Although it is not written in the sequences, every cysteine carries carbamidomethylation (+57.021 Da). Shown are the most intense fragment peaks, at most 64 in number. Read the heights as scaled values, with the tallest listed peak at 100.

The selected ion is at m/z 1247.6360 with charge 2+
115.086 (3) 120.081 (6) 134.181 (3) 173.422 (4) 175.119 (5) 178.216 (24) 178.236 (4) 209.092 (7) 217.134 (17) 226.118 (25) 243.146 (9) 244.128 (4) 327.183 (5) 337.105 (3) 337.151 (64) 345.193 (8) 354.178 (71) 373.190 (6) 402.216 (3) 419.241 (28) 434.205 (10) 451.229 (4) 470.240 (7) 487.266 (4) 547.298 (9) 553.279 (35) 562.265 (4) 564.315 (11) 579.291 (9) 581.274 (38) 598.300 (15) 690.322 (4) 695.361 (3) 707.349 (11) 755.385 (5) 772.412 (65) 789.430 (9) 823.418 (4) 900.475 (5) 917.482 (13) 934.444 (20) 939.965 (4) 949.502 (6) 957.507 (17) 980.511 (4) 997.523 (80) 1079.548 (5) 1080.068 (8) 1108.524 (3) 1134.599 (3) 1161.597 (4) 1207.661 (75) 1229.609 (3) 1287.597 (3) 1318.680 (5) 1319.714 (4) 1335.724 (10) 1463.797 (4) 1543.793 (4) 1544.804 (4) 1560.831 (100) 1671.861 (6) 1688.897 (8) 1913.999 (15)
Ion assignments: {"y1 +R": 175.119, "y3 +PF": 419.241, "y4 +Q": 547.298, "y6 +PQ": 772.412, "y7 +Q": 900.475, "y8 +P": 997.523, "y10 +PL": 1207.661, "y11 +Q": 1335.724, "y13 +PQ": 1560.831, "y14 +Q": 1688.897, "y16 +PQ": 1913.999, "y16 2+": 957.507, "b2 +[Gln->pyro-Glu]-QP": 209.092, "b3 +Q": 337.151, "b4 +P": 434.205, "b5 +F": 581.274, "b8 +PQQ": 934.444, "y3-NH3": 402.216, "y6-NH3": 755.385, "y13-NH3": 1543.793, "y14-NH3": 1671.861, "a5": 553.279, "PQ internal": 226.118, "PQQ internal": 354.178, "QPF internal": 373.190, "PQQP internal": 451.229, "PQPF internal": 470.240, "PQQPL internal": 564.315, "PQQPQ internal": 579.291, "PFPQQ internal": 598.300, "PQQPQQ internal": 707.349, "imm F": 120.081, "y13-NH3 isotope": 1544.804}
Sequences that fit:
* [Gln->pyro-Glu]-QPQPFPQQPQQPLPQPQQPFR (99%)
Mods: cyclisation to pyroglutamate on the N-terminus
Molecular formula: C115H168N32O31
Precursor error: +0.8 ppm
Intensity explained: 81%
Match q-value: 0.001
Source protein: C hordein (I6TEV8)
Stretches of unproven order: Q1-P2, P6-Q7, P9-Q10, P12-L13, P16-Q17, P19-F20

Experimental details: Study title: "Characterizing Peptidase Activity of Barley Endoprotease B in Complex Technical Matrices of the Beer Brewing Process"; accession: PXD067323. The study's record names Hordeum vulgare subsp. vulgare and Komagataella phaffii. The peptides under study were measured in the absence of a protease digestion step. Setup: Orbitrap Fusion Lumos, HCD.